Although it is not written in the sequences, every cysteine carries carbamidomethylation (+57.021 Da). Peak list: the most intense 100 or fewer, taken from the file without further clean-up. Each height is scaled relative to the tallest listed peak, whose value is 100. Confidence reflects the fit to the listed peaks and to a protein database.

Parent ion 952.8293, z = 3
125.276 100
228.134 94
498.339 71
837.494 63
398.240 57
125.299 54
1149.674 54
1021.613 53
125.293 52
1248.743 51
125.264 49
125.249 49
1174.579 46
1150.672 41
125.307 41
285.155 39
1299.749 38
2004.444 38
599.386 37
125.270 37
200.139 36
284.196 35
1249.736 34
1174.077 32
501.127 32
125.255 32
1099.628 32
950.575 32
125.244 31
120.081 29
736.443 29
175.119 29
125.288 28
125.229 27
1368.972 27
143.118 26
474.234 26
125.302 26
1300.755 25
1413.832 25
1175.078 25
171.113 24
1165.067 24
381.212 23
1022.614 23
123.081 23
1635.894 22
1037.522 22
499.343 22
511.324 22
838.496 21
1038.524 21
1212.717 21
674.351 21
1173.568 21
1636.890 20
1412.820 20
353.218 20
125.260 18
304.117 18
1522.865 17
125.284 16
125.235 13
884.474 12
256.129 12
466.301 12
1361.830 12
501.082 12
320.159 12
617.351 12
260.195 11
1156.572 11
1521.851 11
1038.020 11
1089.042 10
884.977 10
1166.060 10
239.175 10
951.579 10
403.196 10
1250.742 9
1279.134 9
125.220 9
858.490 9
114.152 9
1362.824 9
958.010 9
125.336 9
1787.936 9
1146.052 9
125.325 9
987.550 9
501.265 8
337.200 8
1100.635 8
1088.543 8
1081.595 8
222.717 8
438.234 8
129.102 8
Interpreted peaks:
- y1+ +R, 175.119
- y4+ +PLL, 498.339
- y5+ +T, 599.386
- y6+ +H, 736.443
- y7+ +T, 837.494
- y8+ +L, 950.575
- y9+ +A, 1021.613
- y10+ +Q, 1149.674
- y11+ +V, 1248.743
- y12+ +I, 1361.830
- y13+ +C, 1521.851
- y14+ +N, 1635.894
- y17++ +CFM, 1037.522
- y20++ +GNT, 1173.568
- b2+ +GL, 171.113
- b3+ +I, 284.196
- b4+ +N, 398.240
- b5+ +L, 511.324
- y20-NH3++, 1165.067
- b4-NH3+, 381.212
- a2+, 143.118
- internal NLG, 285.155
- immonium F, 120.081
- y4+ iso1, 499.343
- y7+ iso1, 838.496
- y8+ iso1, 951.579
- y9+ iso1, 1022.614
- y17++ iso1, 1038.020
- y17++ iso2, 1038.524
- y10+ iso1, 1150.672
- y20++ iso1, 1174.077
- y20++ iso2, 1174.579
- y20++ iso3, 1175.078
- y12+ iso1, 1362.824
- y13+ iso1, 1522.865
- y14+ iso1, 1636.890
Best match: GLINLGNTCFMNCIVQALTHTPLLR
Posterior probability: 65%
Runners-up: GLINLGNTCFMNCIVQALTHTPILR - 35%
Precursor neutral mass: 2855.466 Da

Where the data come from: Derived from Homo sapiens. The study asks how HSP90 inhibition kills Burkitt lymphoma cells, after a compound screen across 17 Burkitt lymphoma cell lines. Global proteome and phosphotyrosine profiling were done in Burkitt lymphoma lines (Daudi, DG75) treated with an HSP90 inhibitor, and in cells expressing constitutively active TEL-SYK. Experimental condition: material: Burkitt lymphoma cells; extract: phosphotyrosine enrichment; method: Q Exactive LC-MS/MS. Digestion: trypsin. Fragmentation used: HCD.